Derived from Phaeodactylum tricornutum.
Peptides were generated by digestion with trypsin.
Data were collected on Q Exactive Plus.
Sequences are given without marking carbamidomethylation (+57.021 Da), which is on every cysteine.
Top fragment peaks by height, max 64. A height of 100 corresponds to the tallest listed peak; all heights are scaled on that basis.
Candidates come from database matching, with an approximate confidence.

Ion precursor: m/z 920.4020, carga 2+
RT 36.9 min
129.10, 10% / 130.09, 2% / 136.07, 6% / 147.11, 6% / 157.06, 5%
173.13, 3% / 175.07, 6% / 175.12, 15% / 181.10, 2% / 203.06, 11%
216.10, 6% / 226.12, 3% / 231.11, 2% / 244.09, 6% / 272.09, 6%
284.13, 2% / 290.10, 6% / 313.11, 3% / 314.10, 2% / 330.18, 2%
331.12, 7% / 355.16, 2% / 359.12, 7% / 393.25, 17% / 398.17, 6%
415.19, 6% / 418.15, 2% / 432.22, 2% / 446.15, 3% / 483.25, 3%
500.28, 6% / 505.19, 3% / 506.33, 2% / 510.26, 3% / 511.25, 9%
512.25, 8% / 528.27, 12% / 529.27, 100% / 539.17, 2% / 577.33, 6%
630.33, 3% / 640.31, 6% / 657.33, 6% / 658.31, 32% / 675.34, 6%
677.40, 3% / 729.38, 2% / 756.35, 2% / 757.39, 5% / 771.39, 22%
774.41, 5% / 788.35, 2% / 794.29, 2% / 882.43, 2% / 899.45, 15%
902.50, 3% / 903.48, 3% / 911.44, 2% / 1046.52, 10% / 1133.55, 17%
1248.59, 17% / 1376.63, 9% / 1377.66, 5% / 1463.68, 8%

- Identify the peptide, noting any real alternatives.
  SDSSSQDSFQLEPQER
Chance of being right: 0.99

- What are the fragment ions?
  175.07 is a2, 175.12 is y1, 203.06 is b2, 216.10 is SQ internal, 226.12 is PQ internal, 244.09 is QD internal, 272.09 is b3-H2O, 290.10 is b3, 313.11 is SQD-H2O internal, 331.12 is SQD internal, 355.16 is EPQ internal, 359.12 is b4-H2O, 415.19 is y3-NH3, 418.15 is SSQD internal, 432.22 is y3, 446.15 is b5-H2O, 511.25 is y4-H2O, 512.25 is y4-NH3, 529.27 is y4, 640.31 is y5-H2O, 658.31 is y5, 771.39 is y6, 794.29 is b8, 882.43 is y7-NH3, 899.45 is y7, 1046.52 is y8, 1133.55 is y9, 1248.59 is y10, 1376.63 is y11, 1463.68 is y12

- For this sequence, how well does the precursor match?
  Compared with the calculated m/z (920.4032), the error amounts to -1.3 ppm.

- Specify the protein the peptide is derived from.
  Uncharacterized protein (PHATRDRAFT_47546, B7G419), residues 34 to 49.

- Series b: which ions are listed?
  b2, b3 and b8.

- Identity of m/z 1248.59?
  m/z 1248.59 is labelled y10, which refers to the last 10 residues (DSFQLEPQER), charge 1+.